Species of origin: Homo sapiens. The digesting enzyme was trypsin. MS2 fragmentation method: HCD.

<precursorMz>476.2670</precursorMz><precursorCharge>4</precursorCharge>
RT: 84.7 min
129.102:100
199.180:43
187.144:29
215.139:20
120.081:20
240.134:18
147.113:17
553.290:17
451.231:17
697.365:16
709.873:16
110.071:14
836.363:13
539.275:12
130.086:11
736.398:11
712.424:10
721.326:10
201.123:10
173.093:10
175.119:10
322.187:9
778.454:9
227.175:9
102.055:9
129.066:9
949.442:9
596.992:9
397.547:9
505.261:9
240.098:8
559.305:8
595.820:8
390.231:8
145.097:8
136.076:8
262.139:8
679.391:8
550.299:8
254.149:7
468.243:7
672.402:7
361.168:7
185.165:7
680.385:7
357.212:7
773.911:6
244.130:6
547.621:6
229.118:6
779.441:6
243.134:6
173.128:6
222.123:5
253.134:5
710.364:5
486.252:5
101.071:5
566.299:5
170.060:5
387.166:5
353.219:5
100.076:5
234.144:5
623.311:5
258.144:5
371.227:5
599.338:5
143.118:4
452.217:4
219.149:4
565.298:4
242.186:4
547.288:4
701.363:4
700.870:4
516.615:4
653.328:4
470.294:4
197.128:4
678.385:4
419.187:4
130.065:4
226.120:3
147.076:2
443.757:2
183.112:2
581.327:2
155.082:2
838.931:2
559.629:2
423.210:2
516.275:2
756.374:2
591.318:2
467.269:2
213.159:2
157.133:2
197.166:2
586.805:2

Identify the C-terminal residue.
Lysine, K.

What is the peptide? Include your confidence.
LIEKLDIKLDSEDKDK
Confidence: confident

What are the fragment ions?
102.055 → immonium E
129.102 → y1-H2O
130.086 → y1-NH3
147.113 → y1
199.180 → a2
227.175 → b2
234.144 → b4-NH3^2
244.130 → y2-H2O
253.134 → y4^2
262.139 → y2
353.219 → IEK-H2O internal
357.212 → KLD internal
361.168 → y6^2
371.227 → IEK internal
390.231 → y3
397.547 → y10^3
470.294 → KLDI internal
486.252 → EKLD internal
505.261 → y4
516.275 → y13^3
539.275 → y9^2
559.305 → y14^3
586.805 → y10-H2O^2
595.820 → y10^2
596.992 → y15^3
653.328 → y11^2
700.870 → y12-H2O^2
701.363 → y12-NH3^2
709.873 → y12^2
712.424 → b6
721.326 → y6
773.911 → y13^2
836.363 → y7
949.442 → y8

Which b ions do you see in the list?
b2 and b6.